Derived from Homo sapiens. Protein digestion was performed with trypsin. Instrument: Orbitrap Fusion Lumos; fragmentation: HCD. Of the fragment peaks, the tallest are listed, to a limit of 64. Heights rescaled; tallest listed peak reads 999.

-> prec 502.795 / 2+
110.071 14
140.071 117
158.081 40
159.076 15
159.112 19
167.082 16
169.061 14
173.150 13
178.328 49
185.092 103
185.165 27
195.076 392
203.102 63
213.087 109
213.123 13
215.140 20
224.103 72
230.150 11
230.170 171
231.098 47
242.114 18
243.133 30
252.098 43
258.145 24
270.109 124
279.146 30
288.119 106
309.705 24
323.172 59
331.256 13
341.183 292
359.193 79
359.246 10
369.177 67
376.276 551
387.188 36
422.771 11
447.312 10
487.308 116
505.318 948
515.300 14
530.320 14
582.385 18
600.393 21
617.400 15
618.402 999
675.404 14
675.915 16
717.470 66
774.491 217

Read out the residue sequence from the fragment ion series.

The 2+ precursor at m/z 502.795 corresponds to a neutral mass of 1003.575 Da.

y series (read from the C-terminus; start 19.018, water plus a proton):
y1 376.276: +357.258 = K(+229.16)
y2 505.318: +129.042 = E
y3 618.402: +113.084 = L/I
y4 717.470: +99.068 = V
y5 774.491: +57.021 = G
Subtract the last y ion from the whole peptide (MH+): 230.09 = a gap that fits E + T, or M + V (order open)

With a proton (1.007) as the starting point, the b ladder from the N-terminus reads:
b2 231.098: +230.091 = a gap that fits E + T, or M + V (order open)
b3 288.119: +57.021 = G
b4 387.188: +99.069 = V
Final b -> MH+ less water: 599.38 = a gap, not read here

These steps get as far as (230.091 Da)GVLEK[+229.1629], leaving the gaps open. L stands for leucine or isoleucine, which have the same mass.

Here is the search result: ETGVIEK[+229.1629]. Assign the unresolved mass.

The gap of 230.091 is ET, calculated 230.090.
Its calculated mass is 1003.575 Da, and the precursor gives 1003.575.

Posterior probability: 0.99
Fragment ions: int. TG 159.076 | a2 203.102 | b2-H2O 213.087 | int. IE-CO 215.140 | intact tag 230.170 | b2 231.098 | int. IE 243.133 | int. TGV 258.145 | b3-H2O 270.109 | b3 288.119 | a4 359.193 | y1-NH3 359.246 | b4-H2O 369.177 | y1 376.276 | b4 387.188 | y2-H2O 487.308 | y2 505.318 | y3-H2O 600.393 | y3 618.402 | y4 717.470 | y5 774.491